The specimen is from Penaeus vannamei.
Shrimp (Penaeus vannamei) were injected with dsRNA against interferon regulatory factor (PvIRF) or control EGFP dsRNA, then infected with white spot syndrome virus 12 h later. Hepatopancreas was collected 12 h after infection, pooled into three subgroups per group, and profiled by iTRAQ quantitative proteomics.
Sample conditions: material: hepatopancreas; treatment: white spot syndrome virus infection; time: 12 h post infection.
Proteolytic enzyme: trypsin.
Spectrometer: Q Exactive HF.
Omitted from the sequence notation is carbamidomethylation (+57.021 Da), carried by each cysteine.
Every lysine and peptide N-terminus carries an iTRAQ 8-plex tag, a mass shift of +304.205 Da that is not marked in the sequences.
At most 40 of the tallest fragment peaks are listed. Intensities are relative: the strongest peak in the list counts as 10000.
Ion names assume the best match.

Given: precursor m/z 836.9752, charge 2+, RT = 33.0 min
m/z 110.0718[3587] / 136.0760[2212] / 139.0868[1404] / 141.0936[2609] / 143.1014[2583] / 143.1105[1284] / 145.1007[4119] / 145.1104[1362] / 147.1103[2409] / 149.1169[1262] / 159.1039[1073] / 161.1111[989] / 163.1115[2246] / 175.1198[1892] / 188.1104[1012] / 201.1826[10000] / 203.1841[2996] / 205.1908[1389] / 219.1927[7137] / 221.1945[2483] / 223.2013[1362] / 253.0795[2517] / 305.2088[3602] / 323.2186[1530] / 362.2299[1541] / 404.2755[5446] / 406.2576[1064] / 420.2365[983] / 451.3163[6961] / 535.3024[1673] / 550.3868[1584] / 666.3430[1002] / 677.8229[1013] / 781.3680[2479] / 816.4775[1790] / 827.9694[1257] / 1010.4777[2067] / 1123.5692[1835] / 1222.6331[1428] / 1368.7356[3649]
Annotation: 451.3163 = y1 +K | 550.3868 = y2 +V | 406.2576 = b1 +T | 535.3024 = b2 +E | 666.3430 = b3 +M | 781.3680 = b4 +D | 1010.4777 = b6 +TQ | 1123.5692 = b7 +L | 1222.6331 = b8 +V | 827.9694 = prec-18^2
First choice: TEMDTQLVK [99%]
Modifications: only the fixed ones; Mass error: +1.9 ppm; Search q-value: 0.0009; From protein: T-complex protein 1 subunit zeta (C7M84_002812, A0A423TPV2); Residues: 435-443; Species: Penaeus vannamei